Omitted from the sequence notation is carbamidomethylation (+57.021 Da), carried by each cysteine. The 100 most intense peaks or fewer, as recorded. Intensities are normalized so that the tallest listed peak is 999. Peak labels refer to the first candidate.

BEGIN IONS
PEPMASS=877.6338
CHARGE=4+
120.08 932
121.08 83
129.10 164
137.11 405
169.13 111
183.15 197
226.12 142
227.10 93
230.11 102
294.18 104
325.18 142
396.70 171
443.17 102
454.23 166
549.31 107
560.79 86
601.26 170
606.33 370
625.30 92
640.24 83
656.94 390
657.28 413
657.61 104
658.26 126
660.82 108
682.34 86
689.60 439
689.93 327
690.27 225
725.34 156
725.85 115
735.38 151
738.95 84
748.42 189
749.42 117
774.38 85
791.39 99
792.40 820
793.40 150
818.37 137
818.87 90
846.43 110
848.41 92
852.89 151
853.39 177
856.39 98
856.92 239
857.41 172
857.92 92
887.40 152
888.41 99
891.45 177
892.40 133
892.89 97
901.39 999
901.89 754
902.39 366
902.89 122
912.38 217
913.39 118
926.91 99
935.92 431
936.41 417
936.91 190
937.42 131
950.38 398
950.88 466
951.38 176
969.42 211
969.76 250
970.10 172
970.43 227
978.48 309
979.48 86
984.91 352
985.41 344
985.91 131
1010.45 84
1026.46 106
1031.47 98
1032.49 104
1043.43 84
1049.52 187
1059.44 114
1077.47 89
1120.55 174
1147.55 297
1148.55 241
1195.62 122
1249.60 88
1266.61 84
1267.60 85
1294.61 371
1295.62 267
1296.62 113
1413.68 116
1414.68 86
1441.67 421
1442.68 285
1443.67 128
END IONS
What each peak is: y6+ at 549.31 | y7+ at 606.33 | y8+ at 735.38 | y9+ at 792.40 | y9++ at 396.70 | y10+ at 891.45 | y11+ at 978.48 | y12+ at 1049.52 | y13+ at 1120.55 | y13++ at 560.79 | y14+ at 1249.60 | y14++ at 625.30 | y15++ at 660.82 | y16++ at 725.34 | y18++ at 818.37 | y21+++ at 689.60 | b10+ at 1147.55 | b11+ at 1294.61 | b12+ at 1441.67 | b14++ at 853.39 | y1-H2O+ at 137.11 | y9-H2O+ at 774.38 | y12-NH3+ at 1032.49 | y19-H3PO4++ at 852.89 | y21-H3PO4++ at 984.91 | a11+ at 1266.61 | a12+ at 1413.68 | int. AAS at 230.11 | int. PVQ at 325.18 | int. PVQE at 454.23 | int. PVQEID at 682.34 | immonium F at 120.08 | immonium F iso1 at 121.08 | y21+++ iso1 at 689.93 | y21+++ iso2 at 690.27 | y16++ iso1 at 725.85 | y9+ iso1 at 793.40 | y18++ iso1 at 818.87 | y11+ iso1 at 979.48 | y21-H3PO4++ iso1 at 985.41 | y21-H3PO4++ iso2 at 985.91 | b10+ iso1 at 1148.55 | a11+ iso1 at 1267.60 | b11+ iso1 at 1295.62 | b11+ iso2 at 1296.62 | a12+ iso1 at 1414.68 | b12+ iso1 at 1442.68 | b12+ iso2 at 1443.67
Candidates, best first:
1. K[Label:13C(6)15N(2)]VPVQEIDDDFFPS[Phospho]S[Phospho]GEEAEAASVGEGGGGGR[Label:13C(6)15N(4)]K[Label:13C(6)15N(2)], probability 99%
Mass error: -1.9 ppm
Explained intensity: 50%
Source protein: DNA excision repair protein ERCC-6 (ERCC6, Q03468)
Protein positions: 416-448
Taxon: Homo sapiens
Measured neutral mass: 3506.506 Da

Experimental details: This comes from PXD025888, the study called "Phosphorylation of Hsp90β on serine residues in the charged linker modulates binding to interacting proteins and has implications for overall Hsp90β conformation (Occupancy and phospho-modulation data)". Source species: Homo sapiens. Instrument: Orbitrap Fusion.